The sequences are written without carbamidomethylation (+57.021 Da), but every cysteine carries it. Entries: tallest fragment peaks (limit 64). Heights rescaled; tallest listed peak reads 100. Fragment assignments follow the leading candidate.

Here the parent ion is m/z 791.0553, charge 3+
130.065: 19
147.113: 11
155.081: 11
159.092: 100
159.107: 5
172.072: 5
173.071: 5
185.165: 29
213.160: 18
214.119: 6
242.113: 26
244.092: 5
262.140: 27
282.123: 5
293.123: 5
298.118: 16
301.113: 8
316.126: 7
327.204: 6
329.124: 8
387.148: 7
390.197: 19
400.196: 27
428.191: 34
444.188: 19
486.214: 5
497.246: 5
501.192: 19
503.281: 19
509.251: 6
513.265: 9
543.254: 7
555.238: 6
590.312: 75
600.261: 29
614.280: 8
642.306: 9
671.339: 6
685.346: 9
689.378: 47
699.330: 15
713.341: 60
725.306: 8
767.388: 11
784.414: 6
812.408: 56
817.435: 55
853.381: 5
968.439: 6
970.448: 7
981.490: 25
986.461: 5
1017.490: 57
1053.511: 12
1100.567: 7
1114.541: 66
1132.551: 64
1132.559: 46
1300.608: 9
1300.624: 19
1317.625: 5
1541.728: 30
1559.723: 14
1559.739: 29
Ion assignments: 147.113 (y1) | 155.081 (internal PG) | 159.092 (imm. W) | 172.072 (internal NG) | 185.165 (a2) | 213.160 (b2) | 214.119 (internal VN) | 242.113 (internal PGS) | 244.092 (internal QD) | 262.140 (y2) | 301.113 (internal NGE) | 316.126 (internal PW[Dioxidation]) | 327.204 (b3) | 387.148 (internal GEEA) | 390.197 (y3) | 428.191 (internal PGSW) | 444.188 (internal PW[Dioxidation]Q) | 503.281 (y4) | 509.251 (y8-H2O++) | 513.265 (b5) | 543.254 (internal PW[Dioxidation]QV) | 590.312 (y5) | 642.306 (b6) | 685.346 (a7) | 689.378 (y6) | 713.341 (b7) | 784.414 (a8) | 812.408 (b8) | 817.435 (y7) | 1017.490 (y8-H2O) | 1053.511 (b11) | 1114.541 (y9-H2O) | 1132.559 (y9) | 1300.624 (y10-H2O) | 1541.728 (y13-H2O) | 1559.739 (y13)
Peptide matches:
* IVNGEEAVPGSWPW[Dioxidation]QVSLQDK, 0.85
Mods: dioxidation on W14
Chemical formula: C106H159N27O35
Precursor mass error: -2.2 ppm
Explained intensity: 73%
Bond coverage: 15 of 20

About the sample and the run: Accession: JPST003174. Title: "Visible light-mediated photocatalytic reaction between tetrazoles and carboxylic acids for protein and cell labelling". Proteins were proteolysed with trypsin. The data were collected using HCD fragmentation.